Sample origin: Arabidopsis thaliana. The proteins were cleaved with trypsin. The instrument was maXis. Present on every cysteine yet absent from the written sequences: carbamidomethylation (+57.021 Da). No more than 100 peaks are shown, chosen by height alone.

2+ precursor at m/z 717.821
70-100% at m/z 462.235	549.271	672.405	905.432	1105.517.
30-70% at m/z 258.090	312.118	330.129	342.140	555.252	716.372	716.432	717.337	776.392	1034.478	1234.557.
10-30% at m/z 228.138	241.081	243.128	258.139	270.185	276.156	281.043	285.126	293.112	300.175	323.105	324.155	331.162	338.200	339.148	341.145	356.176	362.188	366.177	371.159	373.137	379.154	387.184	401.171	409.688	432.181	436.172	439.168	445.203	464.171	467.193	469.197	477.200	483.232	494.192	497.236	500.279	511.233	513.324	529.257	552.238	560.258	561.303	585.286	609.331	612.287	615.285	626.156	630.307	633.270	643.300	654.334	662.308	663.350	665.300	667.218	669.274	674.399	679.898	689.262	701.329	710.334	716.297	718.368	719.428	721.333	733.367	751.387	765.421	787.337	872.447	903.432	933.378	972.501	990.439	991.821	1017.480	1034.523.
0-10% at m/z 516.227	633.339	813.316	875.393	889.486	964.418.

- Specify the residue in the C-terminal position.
  Lysine, written K.

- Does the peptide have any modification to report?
  No.

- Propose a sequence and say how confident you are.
  AEEAEENLSWEK
Match confidence: 0.99
Runners-up: none found

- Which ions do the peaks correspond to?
  y2 276.156
b3-18 312.118
b3 330.129
int(EEN) 373.137
y3-17 445.203
y3 462.235
y4 549.271
y6 776.392
y7 905.432
y8 1034.478
y9 1105.517
y10 1234.557

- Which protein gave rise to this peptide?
  Kinetochore-associated protein KNL-2 homolog (KNL2, F4KCE9), residues 496 to 507; it is shared, with other genes numbering 4.

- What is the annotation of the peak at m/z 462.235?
  m/z 462.235 is due to y3, that is, the last 3 residues (WEK), charge 1+.